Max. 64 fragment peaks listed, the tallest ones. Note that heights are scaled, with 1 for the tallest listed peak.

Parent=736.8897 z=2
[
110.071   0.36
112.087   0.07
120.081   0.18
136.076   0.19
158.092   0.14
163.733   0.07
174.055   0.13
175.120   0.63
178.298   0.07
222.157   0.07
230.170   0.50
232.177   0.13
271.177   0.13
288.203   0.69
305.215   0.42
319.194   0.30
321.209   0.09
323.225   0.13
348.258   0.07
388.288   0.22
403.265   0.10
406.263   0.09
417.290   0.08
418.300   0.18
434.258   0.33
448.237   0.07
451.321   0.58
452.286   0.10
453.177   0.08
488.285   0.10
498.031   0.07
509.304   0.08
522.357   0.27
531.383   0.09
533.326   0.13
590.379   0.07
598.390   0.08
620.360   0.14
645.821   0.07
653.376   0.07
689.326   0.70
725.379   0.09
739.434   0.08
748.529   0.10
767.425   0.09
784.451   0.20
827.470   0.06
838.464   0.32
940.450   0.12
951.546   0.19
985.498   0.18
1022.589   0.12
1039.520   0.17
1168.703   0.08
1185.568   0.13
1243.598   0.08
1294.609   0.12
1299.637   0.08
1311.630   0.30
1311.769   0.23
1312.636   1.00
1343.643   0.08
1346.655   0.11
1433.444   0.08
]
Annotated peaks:
y1	175.120
y2	288.203
y4	488.285
y7	940.450
y8	1039.520
b1	434.258
b2	533.326
b3	620.360
b4	767.425
b5	985.498
b7	1185.568
y1-NH3	158.092
y2-NH3	271.177
y5-NH3	689.326
a1	406.263
a4	739.434
SFW[Dioxidation] internal	453.177
Imm-R-NH3	112.087
Imm-F	120.081
tag ion	305.215
First choice: [TMTpro]-EVSFW[Dioxidation]AELR 90%
PTMs: a TMTpro tag on the N-terminus and dioxidation on W5
Formula: C61[13C]7H102N14[15N]2O20
Monoisotopic mass: 1471.7632 Da
Precursor mass error: +1.1 ppm
Explained intensity: 38%
Species: Mus musculus
Order not fixed by the main ion series: A6-E7

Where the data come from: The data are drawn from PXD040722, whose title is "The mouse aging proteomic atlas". The sample derives from Mus musculus. Conditions of this sample: strain: C57BL/6J; genotype: wild type; mixed in run: ages 6, 15, 24 and 30 months. Protein digestion was performed with trypsin. Measured on Orbitrap Fusion Lumos.